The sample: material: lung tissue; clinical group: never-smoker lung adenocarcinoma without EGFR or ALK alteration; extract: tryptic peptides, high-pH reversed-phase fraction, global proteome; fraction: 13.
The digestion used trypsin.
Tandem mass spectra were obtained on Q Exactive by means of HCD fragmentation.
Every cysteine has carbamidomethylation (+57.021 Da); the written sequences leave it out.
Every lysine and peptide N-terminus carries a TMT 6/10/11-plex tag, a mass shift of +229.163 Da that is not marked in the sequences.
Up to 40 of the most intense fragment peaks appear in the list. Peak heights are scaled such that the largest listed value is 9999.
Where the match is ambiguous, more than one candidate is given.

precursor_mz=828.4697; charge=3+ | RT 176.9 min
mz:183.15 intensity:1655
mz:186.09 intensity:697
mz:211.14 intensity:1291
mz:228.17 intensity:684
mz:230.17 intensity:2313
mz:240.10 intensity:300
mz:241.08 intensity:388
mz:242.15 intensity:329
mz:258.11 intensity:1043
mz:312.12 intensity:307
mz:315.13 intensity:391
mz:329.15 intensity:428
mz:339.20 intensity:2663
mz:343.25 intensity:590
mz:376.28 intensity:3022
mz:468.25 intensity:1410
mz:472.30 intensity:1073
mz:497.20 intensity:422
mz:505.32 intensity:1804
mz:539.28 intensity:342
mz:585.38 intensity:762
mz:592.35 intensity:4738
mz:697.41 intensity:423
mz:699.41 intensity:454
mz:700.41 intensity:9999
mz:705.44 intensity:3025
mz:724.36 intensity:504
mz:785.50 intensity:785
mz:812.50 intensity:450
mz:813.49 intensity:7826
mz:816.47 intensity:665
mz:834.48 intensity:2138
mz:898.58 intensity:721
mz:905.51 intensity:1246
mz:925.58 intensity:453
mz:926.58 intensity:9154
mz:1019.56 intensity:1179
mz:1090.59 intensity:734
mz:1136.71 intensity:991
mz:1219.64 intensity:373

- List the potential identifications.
  LELDILPLQEANAELSEK [near certain, 99%]

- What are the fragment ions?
  * 183.15 = int LP-CO
* 186.09 = int AN
* 211.14 = int LP
* 230.17 = whole tag
* 240.10 = int QE-H2O
* 242.15 = int LQ
* 258.11 = int QE
* 315.13 = int EAN
* 329.15 = int QEA
* 339.20 = int PLQ
* 343.25 = b1
* 376.28 = y1
* 468.25 = int PLQE
* 472.30 = b2
* 505.32 = y2
* 539.28 = int PLQEA
* 585.38 = b3
* 592.35 = y3
* 700.41 = b4
* 705.44 = y4
* 785.50 = a5
* 813.49 = b5
* 816.47 = y5-H2O
* 834.48 = y5
* 898.58 = a6
* 905.51 = y6
* 926.58 = b6
* 1019.56 = y7
* 1090.59 = y8
* 1136.71 = b8
* 1219.64 = y9

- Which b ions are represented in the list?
  b1, b2, b3, b4, b5, b6 and b8.